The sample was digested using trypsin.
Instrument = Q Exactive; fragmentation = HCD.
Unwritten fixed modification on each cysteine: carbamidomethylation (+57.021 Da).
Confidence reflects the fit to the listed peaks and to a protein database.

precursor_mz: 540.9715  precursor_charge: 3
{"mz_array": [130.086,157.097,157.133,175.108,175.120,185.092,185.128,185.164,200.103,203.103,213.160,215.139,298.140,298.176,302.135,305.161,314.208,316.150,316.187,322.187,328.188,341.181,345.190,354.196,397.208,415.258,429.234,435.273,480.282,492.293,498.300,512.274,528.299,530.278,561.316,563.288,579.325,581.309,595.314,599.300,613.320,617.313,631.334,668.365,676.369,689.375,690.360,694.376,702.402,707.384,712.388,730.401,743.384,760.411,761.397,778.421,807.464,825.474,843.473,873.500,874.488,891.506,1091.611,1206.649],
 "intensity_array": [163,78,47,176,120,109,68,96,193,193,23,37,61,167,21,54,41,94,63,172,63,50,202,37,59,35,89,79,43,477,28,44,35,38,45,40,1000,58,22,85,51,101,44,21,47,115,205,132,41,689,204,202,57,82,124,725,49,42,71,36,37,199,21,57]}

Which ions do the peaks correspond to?
579.325 [y_5], 778.421 [y_7], 707.384 [y_6], 492.293 [y_4], 690.360 [y_6-17], 712.388 [b_7-18], 730.401 [b_7], 345.190 [y_6-18^2], 891.506 [y_8], 203.103 [b_2], 200.103 [AQ internal], 175.108 [a_2], 322.187 [y_2], 298.176 [b_3-18], 761.397 [y_7-17], 175.120 [y_1], 689.375 [y_6-18], 185.092 [b_2-18], 617.313 [b_6], 185.164 [LV-28 internal], 316.150 [DSL internal], 429.234 [TLVD internal], 599.300 [b_6-18], 760.411 [y_7-18], 435.273 [y_3], 185.128 [LA internal], 328.188 [LVD internal], 316.187 [b_3], 298.140 [DSL-18 internal], 1206.649 [y_11], 305.161 [y_2-17], 157.133 [LA-28 internal], 561.316 [y_5-18], 512.274 [b_5-18], 825.474 [b_8-18], 314.208 [TLV internal], 702.402 [a_7], 530.278 [b_5], 354.196 [y_6^2], 215.139 [TL internal], 873.500 [y_8-18], 415.258 [b_4], 213.160 [LV internal], 595.314 [y_11-17^2], 302.135 [VDS internal], 1091.611 [y_10]

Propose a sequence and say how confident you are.
* TTLVDSLLAQSGIFR [secure, 99%]

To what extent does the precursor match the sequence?
With a calculated m/z of 540.9700, the error comes to +2.7 ppm.